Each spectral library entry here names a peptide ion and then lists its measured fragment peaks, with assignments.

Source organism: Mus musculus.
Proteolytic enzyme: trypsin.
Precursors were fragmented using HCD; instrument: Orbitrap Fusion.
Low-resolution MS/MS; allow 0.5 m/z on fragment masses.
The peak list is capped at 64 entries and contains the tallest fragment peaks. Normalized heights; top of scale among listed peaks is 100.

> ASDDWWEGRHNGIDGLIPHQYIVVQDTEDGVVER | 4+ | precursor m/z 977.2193
{129.1, 7.6%}
{175.1, 11.0%} "y1"
{214.1, 6.6%}
{251.1, 12.9%}
{268.2, 7.5%}
{327.2, 8.2%}
{363.2, 6.8%}
{389.2, 7.0%} "b4"
{398.2, 22.1%}
{403.2, 9.8%} "y3"
{432.2, 6.7%}
{460.2, 7.0%}
{517.2, 7.5%}
{524.3, 6.7%}
{545.3, 19.1%}
{552.4, 11.5%} "b9++"
{559.4, 22.2%} "y5"
{563.3, 10.5%}
{600.3, 8.3%}
{640.5, 11.5%}
{648.4, 11.6%}
{674.4, 16.5%} "y6"
{676.4, 45.8%}
{699.4, 13.9%}
{719.8, 14.8%} "b19+++"
{725.7, 20.1%}
{753.3, 13.6%}
{762.7, 79.5%} "b20+++ or b13++"
{763.6, 15.0%}
{778.3, 13.4%}
{816.7, 31.4%} "b21+++"
{817.4, 67.3%}
{846.5, 39.8%}
{854.9, 100.0%} "b22+++"
{887.5, 38.2%} "b23+++"
{888.3, 28.8%}
{905.6, 29.6%} "b16++"
{949.6, 55.0%}
{961.8, 29.1%} "b17++"
{973.4, 37.6%}
{1019.5, 30.2%} "y9"
{1020.5, 14.6%} "y9 iso1"
{1049.6, 14.4%}
{1079.3, 21.4%} "b19++"
{1098.3, 77.3%}
{1099.0, 72.6%}
{1111.6, 17.8%} "y29+++"
{1130.5, 12.2%} "y10-NH3"
{1131.4, 18.4%}
{1146.3, 18.5%}
{1147.5, 36.7%} "y10"
{1148.6, 20.5%} "y10 iso1"
{1207.3, 9.8%}
{1214.8, 11.6%}
{1237.6, 13.7%}
{1246.6, 29.9%} "y11"
{1247.6, 14.8%} "y11 iso1"
{1282.4, 12.3%}
{1330.8, 18.6%} "b23++"
{1331.7, 13.8%}
{1345.7, 17.8%} "y12"
{1346.7, 10.5%} "y12 iso1"
{1350.7, 9.5%}
{1380.9, 11.4%}
Probability correct: 99%

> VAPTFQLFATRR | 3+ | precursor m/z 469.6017
{120.2, 10.5%} "imm(F)"
{129.1, 6.4%}
{143.2, 18.5%} "a2"
{171.1, 17.8%} "b2"
{175.2, 11.9%} "y1"
{199.2, 7.3%}
{221.1, 3.7%}
{223.2, 2.2%}
{251.2, 2.9%}
{262.1, 2.1%}
{267.1, 2.1%}
{276.2, 2.8%}
{328.3, 2.5%}
{331.2, 2.0%} "y2"
{348.1, 2.3%}
{365.2, 1.7%}
{375.2, 1.9%}
{382.4, 4.9%} "y6++"
{413.1, 38.8%} "y10+++"
{425.9, 4.1%}
{446.4, 7.7%} "y7++"
{472.3, 5.3%}
{474.3, 3.6%}
{519.8, 22.9%} "y8++"
{520.4, 23.0%}
{548.5, 4.3%}
{570.6, 66.5%} "y9++"
{571.4, 8.9%}
{575.6, 10.7%}
{600.4, 3.3%}
{610.5, 10.9%}
{619.2, 100.0%} "y10++"
{633.4, 4.8%} "y5-NH3"
{654.6, 14.5%} "y11++"
{673.6, 4.1%}
{701.6, 1.3%}
{713.5, 2.4%}
{735.3, 1.5%}
{746.5, 3.8%} "y6-NH3"
{747.4, 2.3%} "y6-NH3 iso1"
{763.4, 2.1%} "y6"
{850.5, 2.0%}
{874.5, 2.8%} "y7-NH3"
{875.5, 1.7%} "y7-NH3 iso1"
{891.5, 1.1%} "y7"
{1021.6, 2.6%} "y8-NH3"
{1022.6, 1.2%} "y8-NH3 iso1"
{1062.6, 1.5%}
{1063.6, 1.4%}
{1080.6, 1.2%}
{1081.7, 1.0%}
{1122.6, 1.7%}
{1123.6, 1.5%}
Probability correct: 99%